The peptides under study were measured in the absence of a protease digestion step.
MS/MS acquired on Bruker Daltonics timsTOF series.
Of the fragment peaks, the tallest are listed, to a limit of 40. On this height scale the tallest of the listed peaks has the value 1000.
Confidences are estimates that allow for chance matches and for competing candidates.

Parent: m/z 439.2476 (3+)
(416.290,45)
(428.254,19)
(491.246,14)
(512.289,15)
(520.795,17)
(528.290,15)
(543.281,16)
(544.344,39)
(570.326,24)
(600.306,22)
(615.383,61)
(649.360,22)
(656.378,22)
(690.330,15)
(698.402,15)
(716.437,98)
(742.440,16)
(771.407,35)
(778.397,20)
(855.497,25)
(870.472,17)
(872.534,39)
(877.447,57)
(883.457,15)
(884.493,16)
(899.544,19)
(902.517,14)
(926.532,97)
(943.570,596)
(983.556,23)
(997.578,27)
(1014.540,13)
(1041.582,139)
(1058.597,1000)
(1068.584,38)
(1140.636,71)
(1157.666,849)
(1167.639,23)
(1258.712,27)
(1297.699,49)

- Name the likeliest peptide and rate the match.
  GTVDARTAQKLR
Posterior probability: 99%
Could also be: -

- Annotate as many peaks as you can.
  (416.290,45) [y3]
(428.254,19) [y7-NH3++]
(491.246,14) [?]
(512.289,15) [?]
(520.795,17) [y9-H2O++]
(528.290,15) [?]
(543.281,16) [?]
(544.344,39) [y4]
(570.326,24) [y10-H2O++]
(600.306,22) [b6]
(615.383,61) [y5]
(649.360,22) [?]
(656.378,22) [?]
(690.330,15) [?]
(698.402,15) [?]
(716.437,98) [y6]
(742.440,16) [?]
(771.407,35) [?]
(778.397,20) [?]
(855.497,25) [y7-NH3]
(870.472,17) [?]
(872.534,39) [y7]
(877.447,57) [?]
(883.457,15) [?]
(884.493,16) [?]
(899.544,19) [?]
(902.517,14) [?]
(926.532,97) [y8-NH3]
(943.570,596) [y8]
(983.556,23) [?]
(997.578,27) [?]
(1014.540,13) [?]
(1041.582,139) [y9-NH3]
(1058.597,1000) [y9]
(1068.584,38) [?]
(1140.636,71) [y10-NH3]
(1157.666,849) [y10]
(1167.639,23) [?]
(1258.712,27) [y11]
(1297.699,49) [?]

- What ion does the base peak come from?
  The peak at m/z 1058.597 is assigned to y9, which represents the last 9 residues (DARTAQKLR), charge 1+.

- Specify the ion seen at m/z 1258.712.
  The ion at m/z 1258.712 is y11, corresponding to the last 11 residues (TVDARTAQKLR), charge 1+.

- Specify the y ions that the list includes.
  y3, y4, y5, y6, y7, y8, y9, y10 and y11.

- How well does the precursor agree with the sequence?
  Since the calculated m/z is 439.2529, the error works out to -12.0 ppm.